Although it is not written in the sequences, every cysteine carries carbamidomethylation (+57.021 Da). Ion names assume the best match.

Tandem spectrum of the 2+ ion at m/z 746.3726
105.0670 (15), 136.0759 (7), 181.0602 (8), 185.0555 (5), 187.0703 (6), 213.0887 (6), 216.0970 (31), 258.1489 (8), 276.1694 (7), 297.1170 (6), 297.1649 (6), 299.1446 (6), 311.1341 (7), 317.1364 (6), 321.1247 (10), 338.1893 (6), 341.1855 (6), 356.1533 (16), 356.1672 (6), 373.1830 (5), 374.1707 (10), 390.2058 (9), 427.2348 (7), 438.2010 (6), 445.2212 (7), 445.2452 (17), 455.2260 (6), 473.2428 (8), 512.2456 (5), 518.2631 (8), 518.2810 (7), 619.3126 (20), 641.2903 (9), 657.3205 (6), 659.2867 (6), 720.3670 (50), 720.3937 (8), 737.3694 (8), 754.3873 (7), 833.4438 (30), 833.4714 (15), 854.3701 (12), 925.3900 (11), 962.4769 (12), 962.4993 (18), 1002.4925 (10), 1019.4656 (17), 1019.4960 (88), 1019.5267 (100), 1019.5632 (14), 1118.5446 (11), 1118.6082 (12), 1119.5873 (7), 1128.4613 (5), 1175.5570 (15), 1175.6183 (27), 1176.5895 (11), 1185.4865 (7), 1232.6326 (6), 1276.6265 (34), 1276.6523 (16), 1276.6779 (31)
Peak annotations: y9 1019.5267 | y6 720.3670 | b2 216.0970 | y7 833.4438 | y11 1175.6183 | y5 619.3126 | y8 962.4993 | a5 445.2452 | b4-H2O 356.1533 | y12 1276.6523 | y9-NH3 1002.4925 | b4 374.1707 | b7-H2O 641.2903 | y3 390.2058 | y4 518.2631 | b5 473.2428 | parent-H2O 2+ 737.3694 | y2 276.1694 | b8-H2O 754.3873 | b5-H2O 455.2260 | b7 659.2867 | int GE 187.0703 | y3-NH3 373.1830 | b6-H2O 512.2456
Possible sequences:
1. SQTGVGELTTQNTR (99%)
Mods: none
Intensity explained: 48%
Backbone bonds with an ion: 11 of 13
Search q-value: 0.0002
Protein: Exocyst complex component 4 (EXOC4, Q96A65)
Position in protein: 935-948
Organism: Homo sapiens
Measured neutral mass: 1490.731 Da
Stretches of unproven order: S1-Q2, T13-R14

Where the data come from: The sample was sourced from Homo sapiens. Experimental condition: material: induced pluripotent stem cells; strain: 32R1-P32. Protease for the digest: trypsin. MS instrument: TripleTOF 5600.